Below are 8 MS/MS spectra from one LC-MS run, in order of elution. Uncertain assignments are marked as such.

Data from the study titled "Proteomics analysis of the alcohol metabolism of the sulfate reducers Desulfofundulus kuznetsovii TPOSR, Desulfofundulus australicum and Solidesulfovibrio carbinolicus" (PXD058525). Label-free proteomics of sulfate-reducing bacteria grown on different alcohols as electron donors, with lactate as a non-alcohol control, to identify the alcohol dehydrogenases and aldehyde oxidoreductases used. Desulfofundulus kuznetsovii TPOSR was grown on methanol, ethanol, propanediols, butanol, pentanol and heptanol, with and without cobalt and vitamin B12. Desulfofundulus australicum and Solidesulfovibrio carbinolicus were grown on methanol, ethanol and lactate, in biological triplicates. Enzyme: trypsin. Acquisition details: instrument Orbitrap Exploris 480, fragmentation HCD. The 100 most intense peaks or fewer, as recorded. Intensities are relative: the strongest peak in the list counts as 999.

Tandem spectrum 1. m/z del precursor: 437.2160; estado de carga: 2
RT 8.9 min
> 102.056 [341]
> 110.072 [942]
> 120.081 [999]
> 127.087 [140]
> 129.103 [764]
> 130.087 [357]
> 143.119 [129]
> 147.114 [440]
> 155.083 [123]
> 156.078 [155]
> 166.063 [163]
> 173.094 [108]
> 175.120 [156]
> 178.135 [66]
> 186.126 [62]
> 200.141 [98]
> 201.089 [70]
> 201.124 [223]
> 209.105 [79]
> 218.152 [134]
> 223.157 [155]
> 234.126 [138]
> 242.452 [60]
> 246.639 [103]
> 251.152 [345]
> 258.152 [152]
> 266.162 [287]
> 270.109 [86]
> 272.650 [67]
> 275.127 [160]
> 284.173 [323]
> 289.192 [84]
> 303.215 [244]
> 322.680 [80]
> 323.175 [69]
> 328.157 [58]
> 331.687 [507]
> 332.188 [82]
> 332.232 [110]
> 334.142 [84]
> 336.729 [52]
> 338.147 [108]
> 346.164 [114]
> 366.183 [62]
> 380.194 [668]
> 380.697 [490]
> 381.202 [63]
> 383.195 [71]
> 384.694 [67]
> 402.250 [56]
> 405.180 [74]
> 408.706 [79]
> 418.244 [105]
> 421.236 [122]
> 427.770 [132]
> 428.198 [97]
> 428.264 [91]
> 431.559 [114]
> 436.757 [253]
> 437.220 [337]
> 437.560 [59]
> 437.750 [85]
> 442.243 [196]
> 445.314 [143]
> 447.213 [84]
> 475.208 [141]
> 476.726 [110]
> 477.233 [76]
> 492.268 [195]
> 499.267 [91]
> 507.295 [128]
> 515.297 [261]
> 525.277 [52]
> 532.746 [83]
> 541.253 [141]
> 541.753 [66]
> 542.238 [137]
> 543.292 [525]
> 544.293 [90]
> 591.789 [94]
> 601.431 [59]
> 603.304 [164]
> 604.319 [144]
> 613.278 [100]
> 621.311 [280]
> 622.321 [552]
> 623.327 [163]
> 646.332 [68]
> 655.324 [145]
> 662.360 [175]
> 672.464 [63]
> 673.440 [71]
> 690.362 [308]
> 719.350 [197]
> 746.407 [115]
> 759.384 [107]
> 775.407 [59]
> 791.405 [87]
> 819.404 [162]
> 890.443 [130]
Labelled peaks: 175.120 is y1, 303.215 is y2, 418.244 is y3, 604.319 is y4, 719.350 is y5, 408.706 is y6^2, 155.083 is b2, 270.109 is b3, 127.087 is a2, 437.220 is precursor^2
Candidate: GPDWDKR, probability 90%
Precursor error: +3.9 ppm; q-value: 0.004; Neutral mass: 872.417 Da
Probable second peptide in the scan: GLRDTFEAHHK (3+), giving 147.114 is y1, 284.173 is y2, 421.236 is y3, 442.243 is b4, 492.268 is y4, 543.292 is b5, 621.311 is y5, 690.362 is b6, 819.404 is b7, 890.443 is b8

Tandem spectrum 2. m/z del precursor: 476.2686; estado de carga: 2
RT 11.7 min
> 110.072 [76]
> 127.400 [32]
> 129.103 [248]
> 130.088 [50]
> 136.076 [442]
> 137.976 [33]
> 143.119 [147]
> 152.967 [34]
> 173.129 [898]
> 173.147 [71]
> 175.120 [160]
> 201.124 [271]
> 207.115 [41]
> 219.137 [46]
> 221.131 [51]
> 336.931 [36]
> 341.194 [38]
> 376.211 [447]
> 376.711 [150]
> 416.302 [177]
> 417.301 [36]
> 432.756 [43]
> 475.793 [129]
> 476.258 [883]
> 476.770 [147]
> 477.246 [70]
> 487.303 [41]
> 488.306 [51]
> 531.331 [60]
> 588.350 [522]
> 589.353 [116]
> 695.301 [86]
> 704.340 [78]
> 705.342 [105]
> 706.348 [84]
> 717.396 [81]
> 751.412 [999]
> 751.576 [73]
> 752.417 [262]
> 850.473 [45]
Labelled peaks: 175.120 is y1, 416.302 is y3, 531.331 is y4, 588.350 is y5, 751.412 is y6, 376.211 is y6^2, 432.756 is y7^2, 201.124 is b2, 173.129 is a2, 136.076 is imm. Y, 376.711 is y6^2 iso1, 589.353 is y5 iso1, 752.417 is y6 iso1
Candidate: SLYGDKIR, probability 98%
Precursor error: +4.3 ppm; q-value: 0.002; Neutral mass: 950.523 Da

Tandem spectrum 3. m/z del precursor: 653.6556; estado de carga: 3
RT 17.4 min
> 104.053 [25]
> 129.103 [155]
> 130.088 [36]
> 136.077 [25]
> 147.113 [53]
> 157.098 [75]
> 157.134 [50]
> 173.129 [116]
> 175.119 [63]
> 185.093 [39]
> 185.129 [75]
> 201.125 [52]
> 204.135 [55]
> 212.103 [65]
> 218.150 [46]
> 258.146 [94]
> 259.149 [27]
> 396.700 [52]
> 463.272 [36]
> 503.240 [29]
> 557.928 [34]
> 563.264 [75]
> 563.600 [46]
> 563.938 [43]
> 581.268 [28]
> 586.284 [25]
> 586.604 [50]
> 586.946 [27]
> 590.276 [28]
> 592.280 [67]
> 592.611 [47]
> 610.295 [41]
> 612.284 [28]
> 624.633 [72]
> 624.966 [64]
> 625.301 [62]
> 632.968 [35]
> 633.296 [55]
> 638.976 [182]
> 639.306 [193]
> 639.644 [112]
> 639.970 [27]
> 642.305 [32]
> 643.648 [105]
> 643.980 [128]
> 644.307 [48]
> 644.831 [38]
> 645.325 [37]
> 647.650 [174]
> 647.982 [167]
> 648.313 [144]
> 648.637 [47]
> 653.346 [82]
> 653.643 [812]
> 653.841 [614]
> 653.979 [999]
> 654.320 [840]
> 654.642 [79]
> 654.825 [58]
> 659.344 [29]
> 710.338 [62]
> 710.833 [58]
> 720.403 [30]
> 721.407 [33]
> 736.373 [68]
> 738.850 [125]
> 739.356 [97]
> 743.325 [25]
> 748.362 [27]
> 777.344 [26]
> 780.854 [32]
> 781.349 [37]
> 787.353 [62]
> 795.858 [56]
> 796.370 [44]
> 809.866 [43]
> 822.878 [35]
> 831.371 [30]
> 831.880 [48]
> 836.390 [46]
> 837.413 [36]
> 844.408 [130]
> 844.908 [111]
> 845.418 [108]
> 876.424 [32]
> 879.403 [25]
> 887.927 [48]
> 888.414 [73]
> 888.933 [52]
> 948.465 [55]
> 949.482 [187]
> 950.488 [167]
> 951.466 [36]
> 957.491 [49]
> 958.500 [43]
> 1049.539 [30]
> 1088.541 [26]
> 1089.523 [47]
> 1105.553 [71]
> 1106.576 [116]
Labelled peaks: no assignments
Candidate: no confident match
Neutral mass: 1957.945 Da

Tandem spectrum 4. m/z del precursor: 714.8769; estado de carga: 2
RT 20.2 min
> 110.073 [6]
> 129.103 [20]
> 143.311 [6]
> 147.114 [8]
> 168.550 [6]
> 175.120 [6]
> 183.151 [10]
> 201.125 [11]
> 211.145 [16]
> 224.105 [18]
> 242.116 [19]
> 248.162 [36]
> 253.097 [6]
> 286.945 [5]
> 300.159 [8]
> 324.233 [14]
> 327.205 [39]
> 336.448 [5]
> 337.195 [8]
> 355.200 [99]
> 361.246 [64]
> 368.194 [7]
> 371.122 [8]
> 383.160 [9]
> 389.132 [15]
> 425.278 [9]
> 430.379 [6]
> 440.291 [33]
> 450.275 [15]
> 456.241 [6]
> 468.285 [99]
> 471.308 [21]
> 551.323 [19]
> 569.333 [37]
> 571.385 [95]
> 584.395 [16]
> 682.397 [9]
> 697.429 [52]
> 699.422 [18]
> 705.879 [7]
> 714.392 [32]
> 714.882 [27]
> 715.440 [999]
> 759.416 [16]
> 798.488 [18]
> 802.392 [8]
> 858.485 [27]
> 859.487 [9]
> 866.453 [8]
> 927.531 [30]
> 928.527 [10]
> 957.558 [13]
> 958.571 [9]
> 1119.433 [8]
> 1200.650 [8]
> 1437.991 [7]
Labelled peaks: 147.114 is y1, 471.308 is y4, 584.395 is y5, 699.422 is y6, 798.488 is y7, 927.531 is y8, 389.132 is b4, 129.103 is y1-H2O, 682.397 is y6-NH3, 371.122 is b4-H2O, 705.879 is precursor-H2O^2, 928.527 is y8 iso1
Candidate: DGDTIEVDIPARK, probability 90%
Precursor error: +9.5 ppm; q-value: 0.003; Neutral mass: 1427.739 Da
Probable second peptide in the scan: EVGDAVVSIQGQAR (2+), giving 175.120 is y1, 759.416 is y7, 858.485 is y8, 957.558 is y9, 1200.650 is y12

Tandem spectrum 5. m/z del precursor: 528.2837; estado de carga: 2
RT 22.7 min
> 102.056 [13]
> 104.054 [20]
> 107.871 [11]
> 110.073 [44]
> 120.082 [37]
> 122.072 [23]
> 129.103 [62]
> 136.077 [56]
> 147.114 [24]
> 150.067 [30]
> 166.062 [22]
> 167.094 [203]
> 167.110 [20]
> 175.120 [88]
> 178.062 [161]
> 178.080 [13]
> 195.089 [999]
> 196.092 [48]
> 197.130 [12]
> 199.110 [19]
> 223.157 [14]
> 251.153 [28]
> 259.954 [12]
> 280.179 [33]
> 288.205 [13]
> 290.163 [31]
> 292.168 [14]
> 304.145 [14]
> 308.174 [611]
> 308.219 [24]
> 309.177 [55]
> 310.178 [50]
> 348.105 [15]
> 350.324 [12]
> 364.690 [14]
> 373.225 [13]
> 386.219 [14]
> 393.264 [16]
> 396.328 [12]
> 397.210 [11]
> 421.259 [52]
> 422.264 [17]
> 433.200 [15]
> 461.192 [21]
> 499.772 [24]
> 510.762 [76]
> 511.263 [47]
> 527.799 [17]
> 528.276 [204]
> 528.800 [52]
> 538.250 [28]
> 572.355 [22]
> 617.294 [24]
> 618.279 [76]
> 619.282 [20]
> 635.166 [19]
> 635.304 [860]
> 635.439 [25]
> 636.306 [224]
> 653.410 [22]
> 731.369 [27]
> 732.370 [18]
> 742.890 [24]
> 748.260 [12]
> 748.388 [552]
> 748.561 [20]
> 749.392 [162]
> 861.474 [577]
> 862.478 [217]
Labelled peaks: no assignments
Candidate: unidentified
Neutral mass: 1054.553 Da

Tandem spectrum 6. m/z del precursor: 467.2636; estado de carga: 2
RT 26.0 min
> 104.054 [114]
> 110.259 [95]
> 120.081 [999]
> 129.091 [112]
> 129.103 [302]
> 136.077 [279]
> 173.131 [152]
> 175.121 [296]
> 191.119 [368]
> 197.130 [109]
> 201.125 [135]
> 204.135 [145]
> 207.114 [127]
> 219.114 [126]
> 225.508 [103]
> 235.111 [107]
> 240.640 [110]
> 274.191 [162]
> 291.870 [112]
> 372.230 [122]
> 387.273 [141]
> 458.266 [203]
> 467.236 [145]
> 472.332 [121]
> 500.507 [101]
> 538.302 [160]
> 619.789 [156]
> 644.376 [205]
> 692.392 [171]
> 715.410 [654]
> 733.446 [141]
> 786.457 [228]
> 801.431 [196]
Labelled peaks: 175.121 is y1, 472.332 is y4, 644.376 is y6, 715.410 is y7, 786.457 is y8, 219.114 is b2, 191.119 is a2, 458.266 is precursor-H2O^2, 120.081 is imm. F
Candidate: FAAGDLLAR, probability 90%
Precursor error: +5.0 ppm; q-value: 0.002; Neutral mass: 932.513 Da

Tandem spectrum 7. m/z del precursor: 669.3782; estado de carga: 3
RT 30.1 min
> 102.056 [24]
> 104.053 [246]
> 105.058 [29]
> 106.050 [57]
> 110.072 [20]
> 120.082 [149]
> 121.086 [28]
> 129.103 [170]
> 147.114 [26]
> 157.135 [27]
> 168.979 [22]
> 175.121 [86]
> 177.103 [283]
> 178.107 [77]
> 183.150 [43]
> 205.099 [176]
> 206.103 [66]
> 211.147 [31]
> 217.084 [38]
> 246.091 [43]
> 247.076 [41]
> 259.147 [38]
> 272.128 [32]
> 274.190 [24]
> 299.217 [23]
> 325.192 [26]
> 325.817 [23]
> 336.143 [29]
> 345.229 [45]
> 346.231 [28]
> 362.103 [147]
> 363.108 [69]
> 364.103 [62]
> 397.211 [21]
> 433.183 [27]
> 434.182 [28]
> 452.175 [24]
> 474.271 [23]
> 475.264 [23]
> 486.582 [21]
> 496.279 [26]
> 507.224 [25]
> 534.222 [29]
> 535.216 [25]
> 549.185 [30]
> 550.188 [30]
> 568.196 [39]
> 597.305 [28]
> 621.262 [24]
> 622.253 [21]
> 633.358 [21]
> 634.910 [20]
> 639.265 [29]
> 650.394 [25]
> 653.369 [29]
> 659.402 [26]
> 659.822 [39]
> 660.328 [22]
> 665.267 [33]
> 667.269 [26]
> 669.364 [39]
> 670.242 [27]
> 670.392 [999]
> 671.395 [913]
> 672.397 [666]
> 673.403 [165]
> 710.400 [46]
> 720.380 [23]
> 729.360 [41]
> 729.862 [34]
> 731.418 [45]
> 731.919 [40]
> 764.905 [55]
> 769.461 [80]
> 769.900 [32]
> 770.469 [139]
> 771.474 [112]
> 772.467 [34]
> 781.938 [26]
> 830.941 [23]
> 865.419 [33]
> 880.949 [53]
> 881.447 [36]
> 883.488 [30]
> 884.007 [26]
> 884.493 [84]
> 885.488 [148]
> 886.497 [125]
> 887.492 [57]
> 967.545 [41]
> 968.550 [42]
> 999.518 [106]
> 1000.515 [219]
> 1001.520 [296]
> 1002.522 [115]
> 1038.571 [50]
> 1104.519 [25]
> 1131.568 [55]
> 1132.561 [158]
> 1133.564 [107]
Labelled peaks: 175.121 is y1, 597.305 is y5, 710.400 is y6, 967.545 is y9, 1038.571 is y10, 731.418 is y14^2, 781.938 is y15^2, 968.550 is b9, 475.264 is y9-H2O^2, 110.072 is imm. H, 731.919 is y14^2 iso1
Candidate: SKDITPLNVATGVLIHDGR, probability 50%
Neutral mass: 2005.113 Da
Probable second peptide in the scan: GFMDDVPVEAVR (2+), giving 205.099 is b2, 274.190 is y2, 336.143 is b3, 345.229 is y3, 474.271 is y4, 665.267 is b6, 670.392 is y6, 769.461 is y7, 884.493 is y8, 999.518 is y9

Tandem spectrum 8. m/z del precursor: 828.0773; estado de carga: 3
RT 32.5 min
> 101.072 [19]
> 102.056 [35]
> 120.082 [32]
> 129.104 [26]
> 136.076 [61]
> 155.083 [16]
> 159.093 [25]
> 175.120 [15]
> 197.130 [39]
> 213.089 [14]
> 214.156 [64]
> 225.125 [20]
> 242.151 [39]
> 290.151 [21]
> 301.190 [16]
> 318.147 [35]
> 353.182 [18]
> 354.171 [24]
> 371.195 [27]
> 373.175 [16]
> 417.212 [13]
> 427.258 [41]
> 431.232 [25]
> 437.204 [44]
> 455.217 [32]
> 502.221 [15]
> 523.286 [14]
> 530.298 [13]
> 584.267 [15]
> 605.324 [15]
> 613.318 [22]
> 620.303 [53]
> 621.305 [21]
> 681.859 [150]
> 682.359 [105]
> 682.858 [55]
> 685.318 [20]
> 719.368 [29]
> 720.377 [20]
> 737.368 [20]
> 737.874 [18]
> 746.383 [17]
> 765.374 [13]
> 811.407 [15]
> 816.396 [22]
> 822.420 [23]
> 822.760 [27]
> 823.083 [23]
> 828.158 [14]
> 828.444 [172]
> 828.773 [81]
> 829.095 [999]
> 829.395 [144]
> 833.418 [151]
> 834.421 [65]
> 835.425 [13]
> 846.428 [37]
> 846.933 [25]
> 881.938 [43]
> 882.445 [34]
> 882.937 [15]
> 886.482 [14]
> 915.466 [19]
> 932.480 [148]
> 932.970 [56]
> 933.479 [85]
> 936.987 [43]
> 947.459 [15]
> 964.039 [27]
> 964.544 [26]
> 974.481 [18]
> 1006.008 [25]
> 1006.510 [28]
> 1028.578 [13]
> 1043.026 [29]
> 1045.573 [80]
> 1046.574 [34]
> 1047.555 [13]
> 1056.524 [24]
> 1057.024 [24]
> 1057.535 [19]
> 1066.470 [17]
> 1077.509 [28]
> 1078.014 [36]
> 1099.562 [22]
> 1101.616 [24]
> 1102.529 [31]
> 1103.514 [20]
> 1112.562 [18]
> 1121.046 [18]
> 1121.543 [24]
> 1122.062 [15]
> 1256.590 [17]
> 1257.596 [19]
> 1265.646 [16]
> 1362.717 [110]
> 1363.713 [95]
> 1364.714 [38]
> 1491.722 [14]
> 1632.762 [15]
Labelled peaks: no assignments
Candidate: none found
Neutral mass: 2481.210 Da